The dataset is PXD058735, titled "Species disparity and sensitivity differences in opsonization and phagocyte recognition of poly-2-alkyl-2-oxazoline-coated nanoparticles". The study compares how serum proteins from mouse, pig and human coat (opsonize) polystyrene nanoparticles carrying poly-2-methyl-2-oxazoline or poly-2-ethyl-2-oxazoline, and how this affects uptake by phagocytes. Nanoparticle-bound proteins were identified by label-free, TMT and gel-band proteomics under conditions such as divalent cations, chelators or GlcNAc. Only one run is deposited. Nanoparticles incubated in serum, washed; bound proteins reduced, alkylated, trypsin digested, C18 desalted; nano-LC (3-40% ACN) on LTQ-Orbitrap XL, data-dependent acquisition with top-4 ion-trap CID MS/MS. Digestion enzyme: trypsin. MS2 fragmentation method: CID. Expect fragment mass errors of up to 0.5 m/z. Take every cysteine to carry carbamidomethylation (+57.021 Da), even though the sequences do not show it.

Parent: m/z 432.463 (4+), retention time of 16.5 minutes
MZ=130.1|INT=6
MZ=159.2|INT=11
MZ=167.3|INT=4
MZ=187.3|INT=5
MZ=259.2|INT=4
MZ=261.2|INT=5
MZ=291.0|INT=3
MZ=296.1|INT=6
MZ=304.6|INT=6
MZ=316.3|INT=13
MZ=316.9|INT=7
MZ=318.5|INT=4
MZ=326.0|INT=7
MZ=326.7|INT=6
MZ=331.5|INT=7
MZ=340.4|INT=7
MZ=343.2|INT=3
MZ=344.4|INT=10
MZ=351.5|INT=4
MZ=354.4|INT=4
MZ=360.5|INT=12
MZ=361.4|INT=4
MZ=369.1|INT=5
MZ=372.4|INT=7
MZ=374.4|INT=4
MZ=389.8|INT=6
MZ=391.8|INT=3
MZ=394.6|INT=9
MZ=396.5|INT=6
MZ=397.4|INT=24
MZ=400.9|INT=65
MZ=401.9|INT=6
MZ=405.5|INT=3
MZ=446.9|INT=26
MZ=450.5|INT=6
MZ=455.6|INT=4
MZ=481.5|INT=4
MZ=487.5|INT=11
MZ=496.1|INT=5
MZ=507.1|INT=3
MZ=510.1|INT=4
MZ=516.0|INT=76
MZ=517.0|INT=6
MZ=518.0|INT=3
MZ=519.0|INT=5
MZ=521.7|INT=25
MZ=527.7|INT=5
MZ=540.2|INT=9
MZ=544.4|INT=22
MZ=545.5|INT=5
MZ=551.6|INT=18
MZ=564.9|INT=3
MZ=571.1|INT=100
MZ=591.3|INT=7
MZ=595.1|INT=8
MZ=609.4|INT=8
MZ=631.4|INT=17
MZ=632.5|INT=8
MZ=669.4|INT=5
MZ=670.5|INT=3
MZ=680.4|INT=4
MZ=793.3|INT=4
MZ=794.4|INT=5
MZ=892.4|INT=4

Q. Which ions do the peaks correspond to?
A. 516.0 [y10++] | 446.9 [b9-H2O++] | 397.4 [b8-H2O++ or y12+++] | 544.4 [y5] | 551.6 [y11++] | 631.4 [y6] | 316.3 [y6++] | 159.2 [imm W] | 487.5 [y4 or y9++] | 344.4 [y10+++] | 540.2 [b10-H2O++ or b10-NH3++] | 595.1 [y12++] | 632.5 [y6 iso1] | 609.4 [b5-NH3] | 372.4 [y3] | 545.5 [y5 iso1] | 680.4 [b6-NH3]

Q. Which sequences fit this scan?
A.
  QIHCSAGGVWSGDKPK, firm

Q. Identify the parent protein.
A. Complement factor H (CFH, A0A8D0X6H7, Sus scrofa), residues 189 to 204; the same sequence is also encoded elsewhere (other genes: 21).

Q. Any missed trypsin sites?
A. None present.